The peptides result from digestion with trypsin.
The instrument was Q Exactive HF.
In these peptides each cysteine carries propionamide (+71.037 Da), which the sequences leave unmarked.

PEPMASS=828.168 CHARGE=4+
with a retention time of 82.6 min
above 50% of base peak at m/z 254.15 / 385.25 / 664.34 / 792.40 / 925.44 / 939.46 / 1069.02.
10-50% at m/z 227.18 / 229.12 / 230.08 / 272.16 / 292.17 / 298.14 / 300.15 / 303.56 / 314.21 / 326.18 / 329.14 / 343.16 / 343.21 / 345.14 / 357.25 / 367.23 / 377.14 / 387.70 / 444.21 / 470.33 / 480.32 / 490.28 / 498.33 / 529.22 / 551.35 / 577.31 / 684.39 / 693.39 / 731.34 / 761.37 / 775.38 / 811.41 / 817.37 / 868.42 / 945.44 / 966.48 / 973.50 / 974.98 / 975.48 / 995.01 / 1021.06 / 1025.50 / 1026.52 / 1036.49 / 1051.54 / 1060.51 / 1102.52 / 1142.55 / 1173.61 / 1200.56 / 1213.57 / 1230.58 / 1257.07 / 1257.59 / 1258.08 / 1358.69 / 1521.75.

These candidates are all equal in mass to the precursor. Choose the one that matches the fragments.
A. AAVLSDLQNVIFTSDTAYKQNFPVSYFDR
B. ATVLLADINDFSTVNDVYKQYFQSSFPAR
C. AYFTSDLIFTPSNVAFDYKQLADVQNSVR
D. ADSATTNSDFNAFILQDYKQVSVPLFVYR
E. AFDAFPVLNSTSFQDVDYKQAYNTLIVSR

B, sequence ATVLLADINDFSTVNDVYKQYFQSSFPAR. A count of matched b and y ions gives 1 for A, 23 for B, 0 for C, 1 for D and 1 for E.

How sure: confident, 99%
Labelled peaks:
mz,ion
227.18,internal LL
229.12,internal DI
230.08,internal ND
254.15,b3-H2O
272.16,b3
292.17,internal YK
300.15,internal LAD
314.21,internal TVL
326.18,y3-NH3
329.14,internal VND
343.21,y3
357.25,a4
367.23,b4-H2O
377.14,internal NDF
385.25,b4
387.70,y7-H2O++
480.32,b5-H2O
490.28,y4
498.33,b5
551.35,b6-H2O
577.31,y5
664.34,y6
684.39,b7
761.37,y12++
775.38,y7-NH3
792.40,y7
868.42,y14++
925.44,y15++
939.46,y8
974.98,y16++
975.48,y16++ iso1
1025.50,y17++
1060.51,y18-NH3++
1069.02,y18++
1102.52,y9
1142.55,y19++
1173.61,b11
1213.57,y10-NH3
1230.58,y10
1257.07,y21++
1358.69,y11
1521.75,y12